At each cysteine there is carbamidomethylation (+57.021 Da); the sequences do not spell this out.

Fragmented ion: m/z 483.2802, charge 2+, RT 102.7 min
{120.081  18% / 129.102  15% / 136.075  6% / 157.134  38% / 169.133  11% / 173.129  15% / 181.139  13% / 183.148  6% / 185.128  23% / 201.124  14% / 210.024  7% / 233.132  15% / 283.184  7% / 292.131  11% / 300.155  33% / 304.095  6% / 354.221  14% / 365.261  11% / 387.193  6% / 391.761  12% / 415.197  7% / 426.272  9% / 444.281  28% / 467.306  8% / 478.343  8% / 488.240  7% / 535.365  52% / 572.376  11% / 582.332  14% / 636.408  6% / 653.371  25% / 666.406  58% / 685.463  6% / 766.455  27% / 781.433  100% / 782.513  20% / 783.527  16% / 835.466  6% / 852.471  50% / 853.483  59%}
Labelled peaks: 781.43 y7, 666.41 y6, 535.37 y5, 852.47 y8, 157.13 a2, 300.16 b3, 185.13 b2, 181.14 y1, 365.26 y3, 478.34 y4, 304.10 int. DMG
Possible identities: {"LADMGIAIR[+6.0201]": 0.99}
Modifications: a heavy SILAC label on R9
Molecular formula: C35[13C]6H74N12O12S
Calculated mass: 964.5471 Da
Matched intensity: 49%
Backbone bonds with an ion: 7 of 8
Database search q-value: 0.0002
Protein: RNA-splicing ligase RtcB homolog (RTCB, Q9Y3I0)
Position in protein: 452-460
Order taken from the database: A7-I8

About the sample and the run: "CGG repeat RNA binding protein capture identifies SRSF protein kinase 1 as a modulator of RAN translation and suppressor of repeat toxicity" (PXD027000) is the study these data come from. Taxonomy: Homo sapiens. The sample: strain: HEK293T; material: cells; extract: FLAG pull-down of PP7-tagged RNA. The digesting enzyme was trypsin. Setup: Orbitrap Fusion, HCD.